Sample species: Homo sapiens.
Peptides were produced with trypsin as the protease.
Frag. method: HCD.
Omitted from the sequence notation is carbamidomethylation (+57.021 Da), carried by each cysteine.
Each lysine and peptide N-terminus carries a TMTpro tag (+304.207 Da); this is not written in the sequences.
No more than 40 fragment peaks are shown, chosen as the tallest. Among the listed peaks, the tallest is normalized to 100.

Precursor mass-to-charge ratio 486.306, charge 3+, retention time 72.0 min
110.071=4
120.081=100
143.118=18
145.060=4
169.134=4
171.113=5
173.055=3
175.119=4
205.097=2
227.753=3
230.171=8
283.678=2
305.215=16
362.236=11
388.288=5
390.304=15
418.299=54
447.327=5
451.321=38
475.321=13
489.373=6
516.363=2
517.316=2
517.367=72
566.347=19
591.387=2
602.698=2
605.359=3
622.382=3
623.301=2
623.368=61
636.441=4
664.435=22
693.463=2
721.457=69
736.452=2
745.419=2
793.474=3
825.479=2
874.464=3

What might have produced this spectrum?
LVFGIGDK
Certainty: firm

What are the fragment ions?
ion	m/z
imm. F	120.081
int. GI-CO	143.118
int. GD-CO	145.060
int. GI	171.113
int. GD	173.055
int. FG	205.097
y2++	283.678
tag ion	305.215
a1	390.304
b1	418.299
y1	451.321
a2	489.373
b2	517.367
y2	566.347
y3-H2O	605.359
y3	623.368
a3	636.441
b3	664.435
a4	693.463
b4	721.457
y4	736.452
y5	793.474

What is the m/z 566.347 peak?
The ion y2 accounts for m/z 566.347: the last 2 residues (DK), charge 1+.

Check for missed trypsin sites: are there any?
Zero.

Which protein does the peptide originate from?
DNA helicase B (HELB, Q8NG08), residues 772 to 779.

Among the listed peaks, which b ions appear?
b1, b2, b3 and b4.